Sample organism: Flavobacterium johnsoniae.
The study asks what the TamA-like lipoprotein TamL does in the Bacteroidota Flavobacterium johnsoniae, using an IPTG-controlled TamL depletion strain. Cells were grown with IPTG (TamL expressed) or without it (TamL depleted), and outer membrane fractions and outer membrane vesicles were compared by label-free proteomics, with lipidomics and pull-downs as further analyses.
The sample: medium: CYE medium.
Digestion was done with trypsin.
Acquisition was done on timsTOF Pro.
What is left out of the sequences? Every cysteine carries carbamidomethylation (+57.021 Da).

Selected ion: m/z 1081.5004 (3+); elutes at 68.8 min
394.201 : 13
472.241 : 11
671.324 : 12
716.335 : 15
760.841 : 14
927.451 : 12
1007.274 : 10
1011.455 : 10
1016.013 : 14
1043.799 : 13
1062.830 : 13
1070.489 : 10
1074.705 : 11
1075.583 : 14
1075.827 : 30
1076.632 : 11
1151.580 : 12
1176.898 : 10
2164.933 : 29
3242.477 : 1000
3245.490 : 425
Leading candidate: LPNNNYNLYQSSYVEYNWSNNFKNEK
Probability: 0.60
Lower-ranked matches: none
Peak labels: 716.335 is b6, 1011.455 is y24+++, 1043.799 is y25+++, 1075.827 is precursor-NH3+++, 3242.477 is precursor